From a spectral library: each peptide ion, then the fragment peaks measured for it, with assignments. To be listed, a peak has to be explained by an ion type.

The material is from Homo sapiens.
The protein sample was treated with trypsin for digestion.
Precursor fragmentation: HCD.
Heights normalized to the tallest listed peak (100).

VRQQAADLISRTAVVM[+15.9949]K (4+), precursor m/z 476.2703
m/z 101.0704 (I 19) (imm(Q))
m/z 129.1019 (I 31) (y1-H2O)
m/z 130.0862 (I 12) (y1-NH3)
m/z 147.1121 (I 23) (y1)
m/z 187.0713 (I 10) (internal AD)
m/z 201.1231 (I 25) (internal IS)
m/z 229.1195 (I 14) (internal DL)
m/z 230.1496 (I 25) (y2-CH4SO)
m/z 239.1497 (I 17) (b2-NH3)
m/z 256.1767 (I 15) (b2)
m/z 256.6499 (I 48) (b4++)
m/z 283.6567 (I 11) (b5-NH3++)
m/z 292.1686 (I 35) (b5++)
m/z 294.1474 (I 50) (y2)
m/z 384.2344 (I 27) (b3)
m/z 385.2045 (I 8) (b7++)
m/z 393.2153 (I 25) (y3)
m/z 422.2579 (I 15) (y8-CH4SO++)
m/z 454.2531 (I 55) (y8++)
m/z 478.7955 (I 17) (y9-CH4SO++)
m/z 510.7961 (I 94) (y9++)
m/z 512.2940 (I 83) (b4)
m/z 566.3060 (I 16) (b5-NH3)
m/z 567.3384 (I 50) (y10++)
m/z 583.3312 (I 72) (b5)
m/z 592.8510 (I 46) (y11-CH4SO++)
m/z 624.8517 (I 100) (y11++)
m/z 628.3724 (I 39) (y12-CH4SO++)
m/z 660.3701 (I 71) (y12++)
m/z 769.3930 (I 40) (b7)
Probability: 99%

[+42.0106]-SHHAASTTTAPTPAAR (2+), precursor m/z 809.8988
m/z 175.1189 (I 13) (y1)
m/z 249.0985 (I 10) (b2-H2O)
m/z 267.1087 (I 46) (b2)
m/z 376.1730 (I 12) (a3)
m/z 404.1683 (I 49) (b3)
m/z 457.1961 (I 6) (b4-H2O)
m/z 475.2054 (I 46) (b4)
m/z 546.2427 (I 30) (b5)
m/z 612.3480 (I 40) (y6)
m/z 633.2741 (I 11) (b6)
m/z 668.3348 (I 24) (y14-NH3++)
m/z 676.8460 (I 43) (y14++)
m/z 683.3905 (I 10) (y7)
m/z 800.8961 (I 33) (prec-H2O++)
m/z 885.4721 (I 10) (y9)
m/z 986.5193 (I 13) (y10)
m/z 1073.5524 (I 51) (y11)
m/z 1144.5942 (I 78) (y12)
m/z 1215.6422 (I 100) (y13)
m/z 1352.6915 (I 31) (y14)
Probability: 99%

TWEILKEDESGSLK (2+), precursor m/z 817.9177
m/z 129.1026 (I 19) (y1-H2O)
m/z 130.0864 (I 5) (y1-NH3)
m/z 147.1130 (I 17) (y1)
m/z 215.1396 (I 3) (internal EI-CO)
m/z 242.1857 (I 4) (y2-H2O)
m/z 243.1342 (I 3) (internal EI)
m/z 260.1396 (I 38) (a2)
m/z 260.1967 (I 11) (y2)
m/z 288.1350 (I 79) (b2)
m/z 316.1274 (I 4) (internal WE)
m/z 399.1682 (I 3) (b3-H2O)
m/z 404.2506 (I 5) (y4)
m/z 417.1776 (I 100) (b3)
m/z 473.2695 (I 3) (y5-H2O)
m/z 491.2833 (I 31) (y5)
m/z 502.2685 (I 12) (a4)
m/z 512.2530 (I 4) (b4-H2O)
m/z 530.2618 (I 51) (b4)
m/z 615.3528 (I 4) (a5)
m/z 620.3283 (I 27) (y6)
m/z 625.3357 (I 13) (b5-H2O)
m/z 643.3488 (I 21) (b5)
m/z 674.3533 (I 15) (y12++)
m/z 735.3547 (I 17) (y7)
m/z 808.9157 (I 11) (prec-H2O++)
m/z 846.3840 (I 11) (y8-H2O)
m/z 864.3954 (I 59) (y8)
m/z 900.4789 (I 9) (b7)
m/z 992.4910 (I 69) (y9)
m/z 1015.5048 (I 15) (b8)
m/z 1105.5750 (I 53) (y10)
m/z 1144.5530 (I 5) (b9)
m/z 1218.6564 (I 23) (y11)
m/z 1347.7036 (I 21) (y12)
Probability: 99%